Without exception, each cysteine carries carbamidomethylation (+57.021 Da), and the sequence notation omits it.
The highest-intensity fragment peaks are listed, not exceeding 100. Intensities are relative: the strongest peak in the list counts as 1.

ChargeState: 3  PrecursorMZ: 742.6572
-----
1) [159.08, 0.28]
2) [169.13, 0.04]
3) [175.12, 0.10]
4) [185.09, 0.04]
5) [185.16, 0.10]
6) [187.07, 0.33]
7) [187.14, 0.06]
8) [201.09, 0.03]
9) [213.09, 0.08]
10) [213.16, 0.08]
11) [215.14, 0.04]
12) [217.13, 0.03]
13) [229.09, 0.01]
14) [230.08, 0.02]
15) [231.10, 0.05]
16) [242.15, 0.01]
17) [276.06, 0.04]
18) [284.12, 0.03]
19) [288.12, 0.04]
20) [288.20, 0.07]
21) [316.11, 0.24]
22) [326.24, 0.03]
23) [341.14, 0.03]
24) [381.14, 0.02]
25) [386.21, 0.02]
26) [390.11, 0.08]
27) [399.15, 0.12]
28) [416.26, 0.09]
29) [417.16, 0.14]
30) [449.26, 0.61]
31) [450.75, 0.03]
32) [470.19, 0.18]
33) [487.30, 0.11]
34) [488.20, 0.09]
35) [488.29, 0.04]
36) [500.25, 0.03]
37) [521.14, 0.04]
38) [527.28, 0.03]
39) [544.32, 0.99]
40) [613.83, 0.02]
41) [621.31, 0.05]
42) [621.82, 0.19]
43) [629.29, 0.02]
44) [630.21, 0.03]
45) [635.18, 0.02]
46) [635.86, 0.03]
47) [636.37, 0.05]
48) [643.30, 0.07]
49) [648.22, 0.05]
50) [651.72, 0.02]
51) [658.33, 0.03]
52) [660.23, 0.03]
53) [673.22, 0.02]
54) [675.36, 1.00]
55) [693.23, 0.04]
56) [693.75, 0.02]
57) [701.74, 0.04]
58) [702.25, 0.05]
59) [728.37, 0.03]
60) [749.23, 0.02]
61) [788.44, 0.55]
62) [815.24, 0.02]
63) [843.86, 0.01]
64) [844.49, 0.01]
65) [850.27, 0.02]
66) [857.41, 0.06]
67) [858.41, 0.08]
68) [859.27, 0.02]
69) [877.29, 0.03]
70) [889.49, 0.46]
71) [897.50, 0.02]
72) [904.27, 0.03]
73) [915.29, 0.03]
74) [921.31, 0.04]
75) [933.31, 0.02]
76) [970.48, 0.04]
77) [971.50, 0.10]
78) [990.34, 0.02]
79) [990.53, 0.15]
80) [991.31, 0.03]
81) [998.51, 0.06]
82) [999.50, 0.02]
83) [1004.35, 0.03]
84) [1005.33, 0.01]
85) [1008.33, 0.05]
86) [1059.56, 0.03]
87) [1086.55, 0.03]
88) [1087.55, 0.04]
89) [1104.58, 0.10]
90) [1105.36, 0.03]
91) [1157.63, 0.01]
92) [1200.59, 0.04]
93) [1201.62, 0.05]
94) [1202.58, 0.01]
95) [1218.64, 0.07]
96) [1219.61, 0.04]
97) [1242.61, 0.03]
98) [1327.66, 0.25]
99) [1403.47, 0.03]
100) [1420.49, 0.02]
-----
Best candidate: DAETACDNMNNTTLMGAQLR (0.99)
Calculated mass: 2224.9511 Da; Precursor error: -0.6 ppm; Organism: Nezara viridula; Precursor neutral mass: 2224.950 Da; Order taken from the database: D1-A2, C6-N8
Peak annotations: 675.36 y6+, 544.32 y5+, 788.44 y7+, 889.49 y8+, 187.07 b2+, 159.08 a2+, 316.11 b3+, 470.19 b5-H2O+, 990.53 y9+, 417.16 b4+, 399.15 b4-H2O+, 487.30 y4+, 175.12 y1+, 1104.58 y10+, 416.26 y3+, 488.20 b5+, 390.11 internal CDN, 213.09 internal ET-H2O, 288.20 y2+, 187.14 internal TL-CO, 1008.33 b9+, 231.10 internal ET, 1087.55 y10-NH3+, 215.14 internal TL, 288.12 a3+, 276.06 internal CD, 991.31 b9-NH3+, 877.29 b8+, 1105.36 b10-NH3+, 201.09 internal AE, 658.33 y6-NH3+, 230.08 internal DN, 386.21 y7-NH3++, 242.15 internal QL, 229.09 internal NN

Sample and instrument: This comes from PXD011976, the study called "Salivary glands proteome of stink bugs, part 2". Sample from Nezara viridula. Sample details: material: salivary glands; sex and stage: mature female; extract: soluble protein extract, trypsin digest. Proteolysis was carried out with trypsin. The measurements were made on Q Exactive Plus.